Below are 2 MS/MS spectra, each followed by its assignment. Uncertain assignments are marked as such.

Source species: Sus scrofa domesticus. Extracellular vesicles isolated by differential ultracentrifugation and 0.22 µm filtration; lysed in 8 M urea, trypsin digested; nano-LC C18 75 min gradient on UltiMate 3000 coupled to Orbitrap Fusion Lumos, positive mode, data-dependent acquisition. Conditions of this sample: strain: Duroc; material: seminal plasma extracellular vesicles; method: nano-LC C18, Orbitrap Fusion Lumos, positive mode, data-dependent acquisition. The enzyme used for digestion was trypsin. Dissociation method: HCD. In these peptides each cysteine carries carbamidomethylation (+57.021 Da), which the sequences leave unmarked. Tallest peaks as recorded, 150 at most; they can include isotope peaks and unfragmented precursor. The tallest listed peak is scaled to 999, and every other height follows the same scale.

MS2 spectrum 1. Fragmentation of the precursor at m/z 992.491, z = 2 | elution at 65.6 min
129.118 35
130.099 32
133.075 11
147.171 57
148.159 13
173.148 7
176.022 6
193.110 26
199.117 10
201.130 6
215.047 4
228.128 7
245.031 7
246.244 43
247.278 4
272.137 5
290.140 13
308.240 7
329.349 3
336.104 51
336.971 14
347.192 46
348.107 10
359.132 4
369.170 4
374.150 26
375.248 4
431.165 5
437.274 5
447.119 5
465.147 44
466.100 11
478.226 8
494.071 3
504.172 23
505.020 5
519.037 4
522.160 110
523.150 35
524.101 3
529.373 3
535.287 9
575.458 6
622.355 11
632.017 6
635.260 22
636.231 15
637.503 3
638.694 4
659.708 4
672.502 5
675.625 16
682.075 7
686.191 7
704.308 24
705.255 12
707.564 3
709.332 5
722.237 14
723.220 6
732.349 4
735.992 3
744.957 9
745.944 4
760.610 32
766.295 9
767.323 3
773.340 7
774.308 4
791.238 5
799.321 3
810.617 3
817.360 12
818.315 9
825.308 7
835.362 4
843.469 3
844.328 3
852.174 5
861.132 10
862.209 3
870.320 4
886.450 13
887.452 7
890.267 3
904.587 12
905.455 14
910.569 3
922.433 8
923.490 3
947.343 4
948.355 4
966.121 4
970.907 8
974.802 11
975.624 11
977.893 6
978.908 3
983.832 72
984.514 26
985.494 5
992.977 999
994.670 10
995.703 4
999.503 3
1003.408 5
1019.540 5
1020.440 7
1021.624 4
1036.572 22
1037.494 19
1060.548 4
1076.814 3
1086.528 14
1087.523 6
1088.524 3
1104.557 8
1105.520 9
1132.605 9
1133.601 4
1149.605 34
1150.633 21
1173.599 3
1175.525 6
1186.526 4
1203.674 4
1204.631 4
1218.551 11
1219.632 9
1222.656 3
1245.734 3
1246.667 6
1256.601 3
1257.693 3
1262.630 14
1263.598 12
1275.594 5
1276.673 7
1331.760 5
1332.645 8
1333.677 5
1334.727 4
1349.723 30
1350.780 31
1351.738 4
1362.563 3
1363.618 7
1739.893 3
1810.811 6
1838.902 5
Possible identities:
* [Formyl]-FCEGLSILNRGSSGMTVK (40%)
Interpreted peaks:
m/z 535.287: y5
m/z 709.332: y7
m/z 1149.605: y11
m/z 1349.723: y13
m/z 336.104: b2
m/z 465.147: b3
m/z 522.160: b4
m/z 635.260: b5
m/z 835.362: b7
m/z 1218.551: b10
m/z 1275.594: b11
m/z 905.455: y9-NH3
m/z 1132.605: y11-NH3
m/z 1331.760: y13-H2O
m/z 1332.645: y13-NH3
m/z 447.119: b3-H2O
m/z 504.172: b4-H2O
m/z 817.360: b7-H2O
m/z 1133.601: y11-NH3 isotope

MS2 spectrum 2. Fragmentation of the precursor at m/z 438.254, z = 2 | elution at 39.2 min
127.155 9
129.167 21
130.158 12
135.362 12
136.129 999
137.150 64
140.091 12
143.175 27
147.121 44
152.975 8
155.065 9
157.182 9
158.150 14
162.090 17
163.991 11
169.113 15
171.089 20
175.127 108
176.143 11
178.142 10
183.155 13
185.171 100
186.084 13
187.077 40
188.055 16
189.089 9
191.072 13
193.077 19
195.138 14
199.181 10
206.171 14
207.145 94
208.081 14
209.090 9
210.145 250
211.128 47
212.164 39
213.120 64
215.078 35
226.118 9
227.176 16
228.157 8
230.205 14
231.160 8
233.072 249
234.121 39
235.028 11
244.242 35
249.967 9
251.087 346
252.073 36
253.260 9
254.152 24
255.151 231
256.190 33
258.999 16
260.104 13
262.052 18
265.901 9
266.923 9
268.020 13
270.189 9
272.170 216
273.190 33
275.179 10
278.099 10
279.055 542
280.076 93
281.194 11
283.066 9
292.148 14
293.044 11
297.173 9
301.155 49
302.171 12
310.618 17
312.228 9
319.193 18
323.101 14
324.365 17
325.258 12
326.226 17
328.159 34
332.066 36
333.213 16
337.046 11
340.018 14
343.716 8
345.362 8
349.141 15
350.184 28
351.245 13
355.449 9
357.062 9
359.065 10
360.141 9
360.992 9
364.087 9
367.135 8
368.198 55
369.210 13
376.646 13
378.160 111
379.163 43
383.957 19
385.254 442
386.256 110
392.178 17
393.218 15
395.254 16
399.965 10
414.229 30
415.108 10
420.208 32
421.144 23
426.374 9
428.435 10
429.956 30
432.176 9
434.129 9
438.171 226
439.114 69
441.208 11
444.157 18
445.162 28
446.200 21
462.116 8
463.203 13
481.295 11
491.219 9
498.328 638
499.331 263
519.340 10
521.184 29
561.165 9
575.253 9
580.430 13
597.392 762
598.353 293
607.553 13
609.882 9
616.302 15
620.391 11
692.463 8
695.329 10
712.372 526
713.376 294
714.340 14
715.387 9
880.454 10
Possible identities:
* YDVILPR (98%)
Calculated mass: 874.4913 Da
Share of listed intensity explained: 31%
Bond coverage: 4 of 6
Peptide ends: one end was not made by the enzyme
Interpreted peaks:
m/z 272.170: y2
m/z 385.254: y3
m/z 498.328: y4
m/z 597.392: y5
m/z 378.160: b3
m/z 255.151: y2-NH3
m/z 481.295: y4-NH3
m/z 360.141: b3-H2O
m/z 350.184: a3
m/z 379.163: b3 isotope
m/z 386.256: y3 isotope
m/z 499.331: y4 isotope